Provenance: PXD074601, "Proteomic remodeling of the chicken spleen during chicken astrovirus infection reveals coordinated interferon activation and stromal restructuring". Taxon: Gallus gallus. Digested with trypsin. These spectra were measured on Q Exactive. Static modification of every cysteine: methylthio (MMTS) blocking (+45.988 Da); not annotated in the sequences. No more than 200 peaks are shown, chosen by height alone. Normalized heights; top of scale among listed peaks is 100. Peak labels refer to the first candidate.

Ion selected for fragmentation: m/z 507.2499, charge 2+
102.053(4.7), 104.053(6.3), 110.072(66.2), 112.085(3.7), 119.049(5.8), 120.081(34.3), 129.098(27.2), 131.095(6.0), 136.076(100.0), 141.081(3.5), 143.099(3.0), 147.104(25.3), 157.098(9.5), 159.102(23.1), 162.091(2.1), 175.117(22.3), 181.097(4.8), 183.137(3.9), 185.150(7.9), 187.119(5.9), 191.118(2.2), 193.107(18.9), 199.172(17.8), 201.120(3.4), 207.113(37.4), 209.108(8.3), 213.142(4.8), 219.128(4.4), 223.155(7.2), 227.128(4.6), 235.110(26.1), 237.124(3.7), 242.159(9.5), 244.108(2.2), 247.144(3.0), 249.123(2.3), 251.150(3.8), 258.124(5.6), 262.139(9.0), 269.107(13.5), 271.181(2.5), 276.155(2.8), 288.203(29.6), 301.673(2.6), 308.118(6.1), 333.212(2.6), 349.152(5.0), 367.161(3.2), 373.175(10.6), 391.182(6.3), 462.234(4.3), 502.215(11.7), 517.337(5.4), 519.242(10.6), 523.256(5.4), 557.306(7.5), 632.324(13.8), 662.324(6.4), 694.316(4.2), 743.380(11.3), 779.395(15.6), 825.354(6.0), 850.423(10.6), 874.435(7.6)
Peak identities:
- y2, 262.139
- y3, 391.182
- y4, 519.242
- y5, 632.324
- y6, 779.395
- y7, 850.423
- b2, 235.110
- y3-H2O, 373.175
- y4-NH3, 502.215
- a2, 207.113
- immonium F, 120.081
- immonium Y, 136.076
Call: YAFIQEDK
Confidence in the match: 0.99
Mods: none
Calculated monoisotopic mass: 1012.4866 Da
Mass error: -1.3 ppm
Explained intensity: 38%
Backbone bonds with an ion: 6 of 7
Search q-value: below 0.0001
Neutral mass: 1012.485 Da
Stretches of unproven order: D7-K8